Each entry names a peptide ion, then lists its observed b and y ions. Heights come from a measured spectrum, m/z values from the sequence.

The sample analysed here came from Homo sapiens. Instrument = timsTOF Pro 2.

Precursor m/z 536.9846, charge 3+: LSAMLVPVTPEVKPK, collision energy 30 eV
272.160 81 b3
349.216 100 y6^2
403.201 27 b4
471.329 37 y4
497.800 59 y9^2
697.424 73 y6
811.475 17 b8
994.593 42 y9
1093.662 69 y10

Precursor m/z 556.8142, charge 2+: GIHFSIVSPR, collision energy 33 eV
455.240 86 b4
458.272 69 y4
542.272 41 b5
658.388 88 y6
805.457 70 y7
942.516 100 y8

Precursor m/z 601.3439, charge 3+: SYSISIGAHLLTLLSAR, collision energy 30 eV
251.103 23 b2
333.188 31 y3
338.135 25 b3
446.272 23 y4
512.319 26 y9^2
538.251 11 b5
576.348 27 y11^2
632.890 28 y12^2
660.404 3 y6
676.406 42 y13^2
732.948 38 y14^2
773.488 17 y7
776.464 100 y15^2
857.996 19 y16^2
886.572 22 y8
1023.631 20 y9
1094.668 14 y10
1151.690 23 y11
1351.806 3 y13

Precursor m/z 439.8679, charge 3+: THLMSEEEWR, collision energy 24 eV
239.114 100 b2
352.198 90 b3
361.198 44 y2
483.238 38 b4
490.241 54 y3
570.270 35 b5
619.283 44 y4
699.313 22 b6
748.326 47 y5

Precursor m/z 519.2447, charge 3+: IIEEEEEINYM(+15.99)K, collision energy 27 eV
471.715 88 y7^2
485.261 76 b4
536.237 100 y8^2
614.303 96 b5
684.339 67 y5
743.346 64 b6
813.381 65 y6
872.388 44 b7
942.424 58 y7

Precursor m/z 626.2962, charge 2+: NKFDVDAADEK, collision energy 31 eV
390.214 70 b3
462.219 100 y4
505.241 68 b4
719.336 42 b6
747.352 55 y7
862.379 67 y8
976.437 72 b9
1009.447 47 y9

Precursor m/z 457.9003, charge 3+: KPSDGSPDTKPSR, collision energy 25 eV
359.204 62 y3
444.233 100 y8^2
530.257 80 y10^2
572.267 83 b6
573.773 91 y11^2
588.346 80 y5
622.299 89 y12^2
703.373 72 y6
784.347 52 b8
800.426 50 y7
885.395 78 b9
1146.539 55 y11

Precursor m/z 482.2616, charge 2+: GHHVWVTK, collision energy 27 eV
248.160 96 y2
332.147 100 b3
533.308 69 y4
617.294 44 b5
632.377 41 y5
716.363 32 b6
769.436 72 y6
817.410 69 b7

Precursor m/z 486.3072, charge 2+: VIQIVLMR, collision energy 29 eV
341.218 61 b3
518.312 59 y4
631.396 100 y5
759.455 78 y6
872.539 40 y7

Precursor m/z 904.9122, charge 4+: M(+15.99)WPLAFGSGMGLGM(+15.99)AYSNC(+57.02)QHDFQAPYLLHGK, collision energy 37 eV
334.122 63 b2
341.193 63 y3
414.242 74 y7^2
431.175 60 b3
544.259 63 b4
615.296 62 b5
762.364 38 b6
827.477 61 y7
898.515 39 y8
906.418 47 b8
957.949 69 y16^2
1039.481 79 y17^2
1075.000 22 y18^2
1148.517 55 y19^2
1151.501 44 b11
1177.028 100 y20^2
1233.570 69 y21^2
1262.081 37 y22^2
1360.063 65 b24^2